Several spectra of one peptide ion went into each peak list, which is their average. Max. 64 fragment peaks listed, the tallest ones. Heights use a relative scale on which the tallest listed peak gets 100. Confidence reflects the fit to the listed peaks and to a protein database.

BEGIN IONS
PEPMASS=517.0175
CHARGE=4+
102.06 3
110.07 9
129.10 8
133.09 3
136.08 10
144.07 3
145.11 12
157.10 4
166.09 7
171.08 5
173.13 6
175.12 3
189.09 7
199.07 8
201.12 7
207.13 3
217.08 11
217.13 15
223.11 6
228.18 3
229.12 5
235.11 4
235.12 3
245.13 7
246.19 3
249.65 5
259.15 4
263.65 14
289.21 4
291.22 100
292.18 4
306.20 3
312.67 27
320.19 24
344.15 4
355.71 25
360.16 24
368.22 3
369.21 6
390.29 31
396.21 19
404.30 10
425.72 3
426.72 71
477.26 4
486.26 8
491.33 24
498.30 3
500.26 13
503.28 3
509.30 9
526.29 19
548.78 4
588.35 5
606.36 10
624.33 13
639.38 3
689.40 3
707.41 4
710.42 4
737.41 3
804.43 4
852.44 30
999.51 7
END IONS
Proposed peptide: (+144.10)-NHIDLDFPFDTDTVK(+144.10) - 99%
Mods: an iTRAQ 4-plex tag on the N-terminus and an iTRAQ 4-plex tag on K15 | Formula: C88[13C]6H141N21[15N]2O29 | Bond coverage: 13 of 14 | Species: Plasmodium falciparum
Explained peaks:
ion	m/z
y1	291.22
b6 2+	426.72
y2	390.29
b6	852.44
b4 2+	312.67
DFP internal	360.16
y3	491.33
b2	396.21
FP-CO internal	217.13
b4	624.33
b7 2+	500.26
cleaved tag	145.11
DT internal	217.08
y4	606.36
b3	509.30
immonium H	110.07
DT-H2O internal	199.07
DT-CO internal	189.09
b7	999.51
FP internal	245.13
TV internal	201.12
TV-CO internal	173.13
b5 2+	369.21
ID internal	229.12
y4-H2O	588.35
b8 2+	548.78
y5	707.41
b1	259.15
DLD internal	344.15
y6-H2O	804.43
a2	368.22
b5	737.41
y5-H2O	689.40

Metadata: The sample material stems from Plasmodium falciparum. Precursor fragmentation: HCD.